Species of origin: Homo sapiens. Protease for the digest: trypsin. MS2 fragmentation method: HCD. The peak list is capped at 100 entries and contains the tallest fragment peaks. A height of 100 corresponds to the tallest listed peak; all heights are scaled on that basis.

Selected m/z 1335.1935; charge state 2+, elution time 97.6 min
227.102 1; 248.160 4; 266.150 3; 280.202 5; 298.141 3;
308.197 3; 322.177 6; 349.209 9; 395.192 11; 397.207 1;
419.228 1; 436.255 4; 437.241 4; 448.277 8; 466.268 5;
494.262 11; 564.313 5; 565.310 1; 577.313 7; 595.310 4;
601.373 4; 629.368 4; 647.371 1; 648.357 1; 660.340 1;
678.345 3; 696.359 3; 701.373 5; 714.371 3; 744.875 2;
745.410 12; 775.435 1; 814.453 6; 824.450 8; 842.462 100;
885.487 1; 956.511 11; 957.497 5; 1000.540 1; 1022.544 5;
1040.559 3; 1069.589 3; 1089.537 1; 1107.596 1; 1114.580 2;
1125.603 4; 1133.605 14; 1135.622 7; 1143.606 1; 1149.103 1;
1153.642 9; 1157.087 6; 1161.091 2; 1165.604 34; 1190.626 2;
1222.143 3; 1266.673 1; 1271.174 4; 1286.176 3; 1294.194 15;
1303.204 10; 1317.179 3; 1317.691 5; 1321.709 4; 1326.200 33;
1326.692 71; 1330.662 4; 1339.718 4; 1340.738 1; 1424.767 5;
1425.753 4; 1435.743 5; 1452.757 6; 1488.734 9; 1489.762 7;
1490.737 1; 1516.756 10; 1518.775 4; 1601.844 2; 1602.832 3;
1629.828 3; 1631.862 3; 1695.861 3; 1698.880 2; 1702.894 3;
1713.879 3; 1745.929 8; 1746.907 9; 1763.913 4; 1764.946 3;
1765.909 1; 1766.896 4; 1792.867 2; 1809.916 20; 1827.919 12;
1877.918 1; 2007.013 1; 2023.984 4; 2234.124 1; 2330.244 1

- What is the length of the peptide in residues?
  A total of 23 residues.

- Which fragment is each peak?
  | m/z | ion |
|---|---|
| 842.46 | y8 |
| 1326.69 | precursor-NH3++ |
| 1165.60 | y20++ |
| 1326.20 | precursor-H2O++ |
| 1809.92 | b15-H2O |
| 1133.61 | y20-CH4SO++ |
| 745.41 | y7 |
| 1827.92 | b15 |
| 395.19 | PPAE internal |
| 494.26 | PPAEV internal |
| 956.51 | y9 |
| 1516.76 | y13 |
| 349.21 | y3 |
| 1153.64 | b10 |
| 824.45 | y8-H2O |
| 448.28 | y4 |
| 577.31 | y5 |
| 1135.62 | b10-H2O |
| 1157.09 | y20-NH3++ |
| 1452.76 | y13-CH4SO |
| 322.18 | b3-H2O |
| 1022.54 | b9-H2O |
| 564.31 | PPIQQ internal |
| 1435.74 | b12-H2O |
| 701.37 | PPIQQH internal |
| 437.24 | b4 |
| 1763.91 | b15-CH4SO |
| 1766.90 | y15 |
| 595.31 | PPAEVT internal |
| 1330.66 | y12 |
| 1321.71 | b11-H2O |
| 436.26 | PPIQ internal |
| 1339.72 | b11 |
| 629.37 | b6-H2O |
| 248.16 | y2 |
| 308.20 | PLP internal |
| 1069.59 | y10 |
| 1040.56 | b9 |
| 1629.83 | y14 |
| 1695.86 | b14-H2O |
| 1222.14 | y21++ |
| 266.15 | PPA internal |
| 1702.89 | y15-CH4SO |
| 298.14 | PAE internal |
| 1713.88 | b14 |
| 1161.09 | b20++ |
| 775.44 | b7 |
| 648.36 | y6 |
| 419.23 | b4-H2O |
| 227.10 | b2 |
| 1877.92 | y16-NH3 |
| 885.49 | b8-H2O |
| 1266.67 | y12-CH4SO |
| 397.21 | PAEV internal |
| 647.37 | b6 |

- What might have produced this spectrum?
  EPLPPIQQHIWNM[Oxidation]LNPPAEVTTK
ID confidence: very strong, 99%
Other candidates: nothing close